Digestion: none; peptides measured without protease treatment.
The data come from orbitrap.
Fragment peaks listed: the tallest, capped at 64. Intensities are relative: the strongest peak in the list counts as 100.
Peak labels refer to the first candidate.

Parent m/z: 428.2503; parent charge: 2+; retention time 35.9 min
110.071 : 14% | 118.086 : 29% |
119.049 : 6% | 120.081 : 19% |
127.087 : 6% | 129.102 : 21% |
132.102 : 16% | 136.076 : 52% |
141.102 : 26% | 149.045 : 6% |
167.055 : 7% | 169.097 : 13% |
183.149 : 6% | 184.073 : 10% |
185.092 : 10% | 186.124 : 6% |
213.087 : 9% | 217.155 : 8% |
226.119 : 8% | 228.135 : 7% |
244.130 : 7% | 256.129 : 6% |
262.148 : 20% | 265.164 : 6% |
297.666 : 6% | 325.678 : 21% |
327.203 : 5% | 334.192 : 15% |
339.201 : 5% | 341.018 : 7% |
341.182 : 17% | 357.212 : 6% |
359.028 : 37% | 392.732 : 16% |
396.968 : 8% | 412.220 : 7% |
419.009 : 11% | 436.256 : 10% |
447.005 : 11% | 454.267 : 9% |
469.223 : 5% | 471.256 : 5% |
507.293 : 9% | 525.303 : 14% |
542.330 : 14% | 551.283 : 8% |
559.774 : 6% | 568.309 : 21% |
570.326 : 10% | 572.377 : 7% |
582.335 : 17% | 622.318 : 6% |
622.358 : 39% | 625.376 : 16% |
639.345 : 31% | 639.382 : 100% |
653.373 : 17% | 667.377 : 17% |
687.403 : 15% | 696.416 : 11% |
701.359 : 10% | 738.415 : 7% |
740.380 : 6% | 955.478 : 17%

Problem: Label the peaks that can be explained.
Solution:
- 118.086: y1
- 217.155: y2
- 572.377: y5
- 687.403: y6
- 392.732: y7^2
- 169.097: b2
- 412.220: b4
- 525.303: b5
- 639.345: b6
- 738.415: b7
- 507.293: b5-18
- 622.318: b6-17
- 141.102: a2
- 256.129: a3
- 327.203: int LNV
- 341.182: int PDK
- 357.212: int DKL
- 454.267: int PDKL
- 471.256: int DKLN
- 568.309: int PDKLN
- 667.377: int PDKLNV

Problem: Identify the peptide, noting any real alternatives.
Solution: APDKLNVV, 99%